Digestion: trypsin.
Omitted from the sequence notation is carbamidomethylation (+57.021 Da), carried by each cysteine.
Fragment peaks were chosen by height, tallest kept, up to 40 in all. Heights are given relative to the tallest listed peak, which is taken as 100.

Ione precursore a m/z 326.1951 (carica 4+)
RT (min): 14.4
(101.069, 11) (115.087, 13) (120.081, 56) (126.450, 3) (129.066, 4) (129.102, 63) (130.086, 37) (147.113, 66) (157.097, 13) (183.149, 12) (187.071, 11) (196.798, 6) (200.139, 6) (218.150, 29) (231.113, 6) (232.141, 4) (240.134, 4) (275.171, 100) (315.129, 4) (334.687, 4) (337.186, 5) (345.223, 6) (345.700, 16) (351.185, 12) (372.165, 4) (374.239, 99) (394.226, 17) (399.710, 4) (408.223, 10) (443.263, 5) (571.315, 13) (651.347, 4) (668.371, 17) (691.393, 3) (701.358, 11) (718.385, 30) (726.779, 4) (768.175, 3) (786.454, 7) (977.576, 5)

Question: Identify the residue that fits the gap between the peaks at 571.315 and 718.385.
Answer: The gap equals 147.070 and corresponds to phenylalanine (F), which has a residue mass of 147.068.

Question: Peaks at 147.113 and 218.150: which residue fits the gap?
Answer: The interval measures 71.037 and matches alanine (A), residue mass 71.037.

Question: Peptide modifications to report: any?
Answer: None to report.

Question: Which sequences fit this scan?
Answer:
1. KKGEQFPIVGAK, probability 0.99

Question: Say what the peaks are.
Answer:
147.113 y(1)+
218.150 y(2)+
275.171 y(3)+
374.239 y(4)+
129.102 b(2)++
443.263 b(4)+
571.315 b(5)+
718.385 b(6)+
240.134 b(6)+++
408.223 b(7)++
130.086 y(1)-NH3+
200.139 y(2)-H2O+
701.358 b(6)-NH3+
351.185 b(6)-NH3++
399.710 b(7)-NH3++
129.066 int. GA
157.097 int. VG
187.071 int. GE
315.129 int. GEQ
120.081 immonium F